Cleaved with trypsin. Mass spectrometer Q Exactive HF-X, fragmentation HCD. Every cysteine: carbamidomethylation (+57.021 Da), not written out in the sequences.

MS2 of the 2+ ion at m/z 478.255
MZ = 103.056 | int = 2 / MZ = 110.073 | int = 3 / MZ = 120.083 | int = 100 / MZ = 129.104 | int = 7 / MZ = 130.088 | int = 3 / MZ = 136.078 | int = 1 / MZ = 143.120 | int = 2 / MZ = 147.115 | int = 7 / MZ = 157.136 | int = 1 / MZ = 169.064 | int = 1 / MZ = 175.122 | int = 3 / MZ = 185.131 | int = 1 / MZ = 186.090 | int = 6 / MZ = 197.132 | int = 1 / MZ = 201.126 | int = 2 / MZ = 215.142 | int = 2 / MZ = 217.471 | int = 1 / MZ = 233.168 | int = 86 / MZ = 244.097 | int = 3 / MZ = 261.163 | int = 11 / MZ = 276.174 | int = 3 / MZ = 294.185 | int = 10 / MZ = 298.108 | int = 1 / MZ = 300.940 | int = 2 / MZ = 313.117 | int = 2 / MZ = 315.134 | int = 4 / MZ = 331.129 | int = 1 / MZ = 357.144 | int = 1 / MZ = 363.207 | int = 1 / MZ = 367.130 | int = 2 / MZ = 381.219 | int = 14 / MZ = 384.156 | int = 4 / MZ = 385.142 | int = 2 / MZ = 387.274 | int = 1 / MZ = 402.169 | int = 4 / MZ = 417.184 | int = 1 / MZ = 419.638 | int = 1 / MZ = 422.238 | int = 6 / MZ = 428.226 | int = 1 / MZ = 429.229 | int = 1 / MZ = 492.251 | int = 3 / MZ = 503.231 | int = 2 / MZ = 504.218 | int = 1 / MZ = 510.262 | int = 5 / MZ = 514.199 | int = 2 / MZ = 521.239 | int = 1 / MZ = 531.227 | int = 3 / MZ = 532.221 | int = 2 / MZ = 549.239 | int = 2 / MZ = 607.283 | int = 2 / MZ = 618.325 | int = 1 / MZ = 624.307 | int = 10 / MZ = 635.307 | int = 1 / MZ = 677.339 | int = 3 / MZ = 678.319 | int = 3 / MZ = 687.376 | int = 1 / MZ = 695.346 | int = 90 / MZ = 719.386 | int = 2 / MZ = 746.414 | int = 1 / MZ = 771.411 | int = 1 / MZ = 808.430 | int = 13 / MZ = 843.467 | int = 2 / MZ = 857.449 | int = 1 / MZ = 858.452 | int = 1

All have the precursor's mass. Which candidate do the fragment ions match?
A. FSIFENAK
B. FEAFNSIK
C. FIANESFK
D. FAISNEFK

(C)
Count of matched b and y ions: 3 for A, 2 for B, 8 for C and 4 for D.

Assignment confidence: secure
Fragment ions: 120.083 [immonium F], 695.346 [y6], 233.168 [a2], 381.219 [y3], 808.430 [y7], 261.163 [b2], 624.307 [y5], 294.185 [y2], 129.104 [y1-H2O], 147.115 [y1], 186.090 [AN internal], 510.262 [y4], 402.169 [ANES internal], 315.134 [ANE internal], 677.339 [y6-H2O], 130.088 [y1-NH3], 276.174 [y2-H2O], 678.319 [y6-NH3], 244.097 [NE internal], 492.251 [y4-H2O], 313.117 [NES-H2O internal], 607.283 [y5-NH3], 157.136 [IA-CO internal], 363.207 [y3-H2O], 331.129 [NES internal], 185.131 [IA internal]